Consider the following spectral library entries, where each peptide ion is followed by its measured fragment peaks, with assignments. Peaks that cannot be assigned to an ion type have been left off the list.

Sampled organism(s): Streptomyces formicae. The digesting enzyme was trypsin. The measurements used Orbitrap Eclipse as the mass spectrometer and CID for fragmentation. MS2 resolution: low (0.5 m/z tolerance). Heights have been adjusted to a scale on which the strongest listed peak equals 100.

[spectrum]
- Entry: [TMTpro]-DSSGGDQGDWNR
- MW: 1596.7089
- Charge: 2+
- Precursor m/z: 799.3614
#m/e  height (%)  Annotation
420.26  35  b1
458.19  6  y3-NH3
475.28  68  y3
507.23  5  b2
594.34  6  b3
633.39  4  b4-H2O
647.33  4  y5
651.30  5  b4
680.40  19  a5
757.32  8  y6-H2O
758.38  12  y6-NH3
775.39  90  y6
776.34  11  y6 M+1
790.32  23  parent-H2O(2+)
823.40  99  b6
824.37  8  b6 M+1
947.43  4  y8
951.40  10  b7
1004.51  4  y9
1091.52  8  y10
1123.54  100  b9
1124.46  12  b9 M+1
1178.48  64  y11
1179.50  8  y11 M+1
1309.52  6  b10
1423.63  11  b11
Confidence: 0.99

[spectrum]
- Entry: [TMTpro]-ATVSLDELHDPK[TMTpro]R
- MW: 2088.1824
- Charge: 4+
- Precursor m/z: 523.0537
#m/e  height (%)  Annotation
175.10  3  y1
352.83  100  y3(2+)
410.25  6  y4(2+)
438.57  10  y8(3+)
459.18  3  b2-H2O
476.31  15  y9(3+)
477.30  18  b2
478.75  31  y5(2+)
505.29  26  y10(3+)
535.31  9  y6(2+)
576.34  23  b3
577.27  3  b3 M+1
599.81  16  y7(2+)
635.91  3  b9(2+)
645.44  16  b4-H2O
657.32  57  y8(2+)
663.37  21  b4
693.35  68  b10(2+)
713.88  12  y9(2+)
757.41  24  y10(2+)
776.47  4  b5
891.48  12  b6
1020.58  3  b7
Confidence: 0.99

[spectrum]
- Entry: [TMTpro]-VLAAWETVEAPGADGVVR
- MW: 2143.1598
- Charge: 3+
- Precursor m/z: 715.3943
#m/e  height (%)  Annotation
538.29  12  b7(2+)
545.34  5  y5
587.84  28  b8(2+)
588.34  33  b3
616.27  4  y6
652.76  68  b9(2+)
655.29  9  y7-H2O
659.41  7  b4
688.38  97  b10(2+)
770.40  100  y8
800.47  6  b13(2+)
841.44  27  y9
845.49  7  b5
970.45  42  y10
974.63  6  b6
975.52  4  b6 M+1
1057.54  4  b7-H2O
1075.61  4  b7
Confidence: 0.99

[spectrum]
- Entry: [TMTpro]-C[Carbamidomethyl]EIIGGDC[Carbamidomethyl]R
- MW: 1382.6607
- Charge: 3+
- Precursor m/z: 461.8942
#m/e  height (%)  Annotation
339.11  24  y6(2+)
354.19  31  b3(2+)
410.85  100  b4(2+)
439.21  37  b5(2+)
451.26  77  y8-H2O(2+)
507.22  24  y4
564.21  68  y5
565.22  11  y5 M+1
605.36  5  b8(2+)
677.32  23  y6
678.20  5  y6 M+1
707.34  29  b3
708.29  7  b3 M+1
Confidence: 0.98

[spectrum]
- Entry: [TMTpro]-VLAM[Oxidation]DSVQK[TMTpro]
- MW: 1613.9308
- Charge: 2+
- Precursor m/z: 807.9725
#m/e  height (%)  Annotation
404.31  55  b1
451.33  41  y1
517.31  30  b2
579.36  39  y2
588.37  29  b3
765.55  100  y4
798.93  73  parent-H2O(2+)
850.41  52  b5
1036.52  23  b7
1098.51  40  y7
1147.63  35  b8-NH3
1164.60  47  b8
1211.64  86  y8
Confidence: 0.99